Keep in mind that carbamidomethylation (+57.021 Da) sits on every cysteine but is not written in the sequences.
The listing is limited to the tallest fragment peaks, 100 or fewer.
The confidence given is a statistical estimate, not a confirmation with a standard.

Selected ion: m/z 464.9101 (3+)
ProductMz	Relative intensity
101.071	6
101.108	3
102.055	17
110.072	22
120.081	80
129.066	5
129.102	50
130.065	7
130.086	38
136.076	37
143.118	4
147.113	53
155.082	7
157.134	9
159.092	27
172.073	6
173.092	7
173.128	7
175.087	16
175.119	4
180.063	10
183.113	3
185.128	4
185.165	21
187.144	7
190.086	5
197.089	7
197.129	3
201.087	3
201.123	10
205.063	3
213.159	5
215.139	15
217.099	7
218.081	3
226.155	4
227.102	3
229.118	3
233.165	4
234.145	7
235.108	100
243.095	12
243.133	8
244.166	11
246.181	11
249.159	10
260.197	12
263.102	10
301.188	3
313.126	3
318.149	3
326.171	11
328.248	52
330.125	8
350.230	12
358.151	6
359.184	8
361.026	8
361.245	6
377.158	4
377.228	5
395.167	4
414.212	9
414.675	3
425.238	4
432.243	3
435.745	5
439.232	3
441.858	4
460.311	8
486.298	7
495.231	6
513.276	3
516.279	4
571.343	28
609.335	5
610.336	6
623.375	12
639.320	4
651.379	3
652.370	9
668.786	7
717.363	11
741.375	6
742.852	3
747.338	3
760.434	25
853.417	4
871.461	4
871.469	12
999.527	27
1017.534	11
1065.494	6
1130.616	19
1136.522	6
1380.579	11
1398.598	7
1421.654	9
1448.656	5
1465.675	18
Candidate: DFIEQHYVTLK [very strong]
Elemental formula: C65H97N15O19; Monoisotopic mass: 1391.7085 Da; Precursor mass error: -0.0 ppm; Matched intensity: 53%; Bonds covered: 8 of 10
Peak annotations: a2+ = 235.108, F immonium = 120.081, y1+ = 147.113, y1-H2O+ = 129.102, y1-NH3+ = 130.086, Y immonium = 136.076, y8-H2O+ = 999.527, y6+ = 760.434, H immonium = 110.072, y9+ = 1130.616, E immonium = 102.055, int. TL = 215.139, y5+ = 623.375, y2+ = 260.197, y7-NH3+ = 871.469, y8+ = 1017.534, int. VT = 201.123, b2+ = 263.102, y4+ = 460.311, int. IE = 243.133, int. TL-CO = 187.144, int. VT-CO = 173.128, y3+ = 361.245, Q immonium = 101.071, y7-H2O++ = 435.745, b6-NH3++ = 377.158, int. EQH = 395.167, int. TL-H2O = 197.129, K immonium = 101.108, int. VT-H2O = 183.113

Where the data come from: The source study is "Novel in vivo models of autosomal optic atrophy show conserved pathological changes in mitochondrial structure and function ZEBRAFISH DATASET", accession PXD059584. The sample was sourced from Danio rerio. Sample conditions: material: larval heads. Protease used: trypsin. Spectra from Q Exactive. The peak lists were processed by MaxQuant, which moves fragments of known charge to their 1+ m/z.